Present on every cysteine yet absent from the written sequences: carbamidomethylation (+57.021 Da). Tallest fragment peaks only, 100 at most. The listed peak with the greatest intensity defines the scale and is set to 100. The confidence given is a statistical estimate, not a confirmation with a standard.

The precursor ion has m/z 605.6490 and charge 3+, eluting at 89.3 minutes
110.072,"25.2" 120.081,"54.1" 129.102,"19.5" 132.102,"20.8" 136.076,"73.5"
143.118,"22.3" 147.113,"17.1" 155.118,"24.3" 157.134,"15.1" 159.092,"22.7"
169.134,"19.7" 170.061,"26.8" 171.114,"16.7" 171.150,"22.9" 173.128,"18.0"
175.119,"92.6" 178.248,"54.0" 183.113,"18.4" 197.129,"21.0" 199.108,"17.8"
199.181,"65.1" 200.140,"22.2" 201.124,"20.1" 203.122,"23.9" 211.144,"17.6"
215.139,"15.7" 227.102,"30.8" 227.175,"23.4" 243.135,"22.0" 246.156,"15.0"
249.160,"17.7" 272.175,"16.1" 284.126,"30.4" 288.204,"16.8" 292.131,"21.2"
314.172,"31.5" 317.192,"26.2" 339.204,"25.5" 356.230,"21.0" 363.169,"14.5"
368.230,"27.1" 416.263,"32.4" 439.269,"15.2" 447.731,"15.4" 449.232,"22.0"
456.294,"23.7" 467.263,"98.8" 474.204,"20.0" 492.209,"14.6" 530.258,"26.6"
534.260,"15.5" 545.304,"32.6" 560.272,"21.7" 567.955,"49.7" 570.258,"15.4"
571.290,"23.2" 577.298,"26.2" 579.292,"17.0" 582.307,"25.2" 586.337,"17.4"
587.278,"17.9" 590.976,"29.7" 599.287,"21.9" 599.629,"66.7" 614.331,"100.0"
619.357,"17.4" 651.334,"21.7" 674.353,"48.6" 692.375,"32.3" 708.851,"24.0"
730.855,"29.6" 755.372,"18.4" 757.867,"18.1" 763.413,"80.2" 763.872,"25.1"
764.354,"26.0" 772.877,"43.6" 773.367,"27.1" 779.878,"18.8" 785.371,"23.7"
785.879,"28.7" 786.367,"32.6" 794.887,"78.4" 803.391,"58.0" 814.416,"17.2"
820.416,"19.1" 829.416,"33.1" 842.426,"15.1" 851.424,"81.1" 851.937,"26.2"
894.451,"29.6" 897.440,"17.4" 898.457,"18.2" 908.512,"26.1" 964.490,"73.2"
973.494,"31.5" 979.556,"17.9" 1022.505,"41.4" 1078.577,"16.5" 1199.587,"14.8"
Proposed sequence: unknown

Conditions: Organism of origin: Moorella thermoacetica ATCC 39073. Experimental condition: strain: ATCC 39073. The enzyme used for digestion was trypsin. Spectra from Orbitrap Fusion Lumos, fragmentation method HCD.